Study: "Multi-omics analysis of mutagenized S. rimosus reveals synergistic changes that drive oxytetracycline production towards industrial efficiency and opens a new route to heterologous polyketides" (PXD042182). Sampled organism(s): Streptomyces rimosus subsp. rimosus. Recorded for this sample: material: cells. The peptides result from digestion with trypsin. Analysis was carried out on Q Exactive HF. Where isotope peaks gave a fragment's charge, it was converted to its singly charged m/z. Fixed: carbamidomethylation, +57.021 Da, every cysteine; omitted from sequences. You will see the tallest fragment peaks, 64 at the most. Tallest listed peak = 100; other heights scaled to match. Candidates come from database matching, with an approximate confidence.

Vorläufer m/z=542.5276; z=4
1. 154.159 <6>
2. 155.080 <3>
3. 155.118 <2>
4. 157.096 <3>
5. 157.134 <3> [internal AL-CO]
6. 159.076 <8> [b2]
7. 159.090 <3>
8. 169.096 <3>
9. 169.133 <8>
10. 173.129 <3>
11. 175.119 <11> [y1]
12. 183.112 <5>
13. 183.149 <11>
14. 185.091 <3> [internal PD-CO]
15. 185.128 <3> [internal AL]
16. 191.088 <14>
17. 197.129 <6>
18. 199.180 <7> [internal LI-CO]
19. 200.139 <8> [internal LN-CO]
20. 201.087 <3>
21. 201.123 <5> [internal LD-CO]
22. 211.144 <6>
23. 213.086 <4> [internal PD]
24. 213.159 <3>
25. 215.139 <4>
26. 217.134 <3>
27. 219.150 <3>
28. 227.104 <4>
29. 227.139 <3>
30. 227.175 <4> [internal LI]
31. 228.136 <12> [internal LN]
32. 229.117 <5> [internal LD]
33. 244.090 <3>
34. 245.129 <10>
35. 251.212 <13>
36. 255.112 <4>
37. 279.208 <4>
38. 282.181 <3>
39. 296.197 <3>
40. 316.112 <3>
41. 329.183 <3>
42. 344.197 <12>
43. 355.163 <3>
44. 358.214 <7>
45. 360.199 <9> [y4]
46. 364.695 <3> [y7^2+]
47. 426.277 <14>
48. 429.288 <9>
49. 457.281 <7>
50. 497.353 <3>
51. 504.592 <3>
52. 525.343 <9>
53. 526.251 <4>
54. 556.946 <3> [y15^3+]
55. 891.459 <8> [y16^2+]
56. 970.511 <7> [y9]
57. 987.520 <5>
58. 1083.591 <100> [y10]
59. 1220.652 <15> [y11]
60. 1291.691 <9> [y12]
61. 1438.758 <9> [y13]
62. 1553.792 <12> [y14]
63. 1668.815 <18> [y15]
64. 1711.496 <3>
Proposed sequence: SALNLDDFAHLIERPDGGAR [high]
Chemical formula: C93H147N29O31 | Precursor mass error: -0.2 ppm | Share of listed intensity explained: 55% | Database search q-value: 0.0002 | Source protein: Nicotinate-nucleotide--dimethylbenzimidazole phosphoribosyltransferase (cobU1, A0ABY3Z9E9) | Position in protein: 2-21 | Measured neutral mass: 2166.081 Da